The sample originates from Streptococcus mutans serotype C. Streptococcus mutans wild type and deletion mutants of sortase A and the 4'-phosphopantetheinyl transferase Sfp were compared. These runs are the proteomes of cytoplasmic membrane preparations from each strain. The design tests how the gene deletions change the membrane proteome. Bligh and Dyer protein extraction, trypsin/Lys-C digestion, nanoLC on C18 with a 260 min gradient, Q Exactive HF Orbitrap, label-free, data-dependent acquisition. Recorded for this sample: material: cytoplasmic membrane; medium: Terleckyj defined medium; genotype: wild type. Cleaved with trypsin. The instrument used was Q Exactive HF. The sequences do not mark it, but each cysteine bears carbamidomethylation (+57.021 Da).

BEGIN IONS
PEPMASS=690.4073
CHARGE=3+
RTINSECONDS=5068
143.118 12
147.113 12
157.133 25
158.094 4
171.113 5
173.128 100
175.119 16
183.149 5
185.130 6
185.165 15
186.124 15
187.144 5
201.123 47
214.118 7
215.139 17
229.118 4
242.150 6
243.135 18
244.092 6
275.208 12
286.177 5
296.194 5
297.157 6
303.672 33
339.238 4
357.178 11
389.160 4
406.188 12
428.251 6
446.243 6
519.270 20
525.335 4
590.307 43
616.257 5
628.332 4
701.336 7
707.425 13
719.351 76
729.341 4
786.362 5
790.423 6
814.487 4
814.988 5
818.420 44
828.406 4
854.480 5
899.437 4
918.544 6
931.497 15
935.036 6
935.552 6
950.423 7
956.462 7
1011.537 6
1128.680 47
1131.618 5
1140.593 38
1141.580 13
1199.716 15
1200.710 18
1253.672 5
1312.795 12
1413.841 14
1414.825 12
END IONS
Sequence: TVLENVTLAPIKVLGMDKK
Reliability: 90%
Also possible: none in contention
Theoretical neutral mass: 2068.1966 Da
Intensity explained: 37%
Bond coverage: 8 of 18
Taxon: Streptococcus mutans
Neutral mass: 2068.200 Da
Order not fixed by the main ion series: T1-V2, L3-V6, P10-I11, K12-D17
Peak labels: 147.113 is y1; 275.208 is y2; 918.544 is y8; 1128.680 is y10; 1199.716 is y11; 1312.795 is y12; 1413.841 is y13; 707.425 is y13 2+; 935.036 is y17 2+; 201.123 is b2; 296.194 is b3-H2O; 173.128 is a2; 286.177 is TLA internal; 339.238 is PIK internal; 357.178 is LEN internal; 428.251 is NVTL internal; 1200.710 is y11 13C